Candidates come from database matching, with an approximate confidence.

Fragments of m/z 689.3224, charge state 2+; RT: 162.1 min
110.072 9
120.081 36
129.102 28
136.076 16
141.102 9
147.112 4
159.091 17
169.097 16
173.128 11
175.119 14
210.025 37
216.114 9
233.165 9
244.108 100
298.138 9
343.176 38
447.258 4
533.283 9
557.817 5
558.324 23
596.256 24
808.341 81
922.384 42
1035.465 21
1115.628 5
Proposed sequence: GWVLNPDGC[+57.0215]GFR [99%]
Modified residues: carbamidomethylation on C9 | Molecular formula: C61H88N18O17S | Precursor error: +0.5 ppm | Matched intensity: 66% | Bond coverage: 6 of 11 | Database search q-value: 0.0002 | Protein: Transcriptional regulator, LysR family (PP_3227, Q88HX6) | Protein positions: 190-201 | Taxon: Pseudomonas putida
Peak identities:
- y1, 175.119
- y5, 596.256
- y7, 808.341
- y8, 922.384
- y9, 1035.465
- b2, 244.108
- b3, 343.176
- a2, 216.114
- immonium F, 120.081
- immonium W, 159.091

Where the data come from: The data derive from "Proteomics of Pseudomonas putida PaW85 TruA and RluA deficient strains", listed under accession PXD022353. The sample analysed here came from Pseudomonas putida KT2440. Conditions of this sample: strain: PaW85 (KT2440 isogenic); material: whole cells; genotype: truA deletion; medium: M9 glucose + casamino acids; time: mid-log phase. The digest was prepared with trypsin. The spectra were recorded on LTQ Orbitrap XL.